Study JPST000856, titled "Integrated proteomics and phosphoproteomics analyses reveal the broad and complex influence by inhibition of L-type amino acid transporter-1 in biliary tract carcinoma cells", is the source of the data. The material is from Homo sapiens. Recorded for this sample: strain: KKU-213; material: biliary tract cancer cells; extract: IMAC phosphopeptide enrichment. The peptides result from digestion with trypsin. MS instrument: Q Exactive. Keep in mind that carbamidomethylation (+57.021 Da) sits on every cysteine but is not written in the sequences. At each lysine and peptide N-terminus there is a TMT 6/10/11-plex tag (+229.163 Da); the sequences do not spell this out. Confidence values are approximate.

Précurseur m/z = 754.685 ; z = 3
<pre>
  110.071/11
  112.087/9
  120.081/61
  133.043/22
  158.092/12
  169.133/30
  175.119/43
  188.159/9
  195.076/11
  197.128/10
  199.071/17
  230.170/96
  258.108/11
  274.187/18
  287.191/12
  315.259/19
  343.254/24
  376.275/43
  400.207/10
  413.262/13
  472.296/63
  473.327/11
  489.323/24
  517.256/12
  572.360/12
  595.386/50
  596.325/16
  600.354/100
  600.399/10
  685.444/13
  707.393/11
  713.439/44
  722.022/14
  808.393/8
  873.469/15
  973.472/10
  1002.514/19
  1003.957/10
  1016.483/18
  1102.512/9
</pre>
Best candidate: LEQLCEEFS(ph)EEERVR, 99%
Modifications: phosphorylation on S9
Formula: C89[13C]4H150N24[15N]O36PS
Monoisotopic mass: 2261.0238 Da
Source protein: Gametogenetin-binding protein 2 (GGNBP2, Q9H3C7)
Location: 352-366
Protein's organism: Homo sapiens
Neutral mass: 2261.033 Da
Order not fixed by the main ion series: E7-R13
What each peak is: 112.087 imm(R-NH3) | 120.081 imm(F) | 133.043 imm(C(cam)) | 158.092 y1-NH3 | 175.119 y1 | 230.170 cleaved tag | 258.108 int(EQ) | 274.187 y2 | 315.259 a1 | 343.254 b1 | 400.207 y6-H2O++ | 413.262 y3-NH3 | 472.296 b2 | 517.256 y8-H3PO4++ | 572.360 a3 | 600.354 b3 | 685.444 a4 | 713.439 b4 | 722.022 p-H3PO4+++ | 873.469 b5 | 1002.514 b6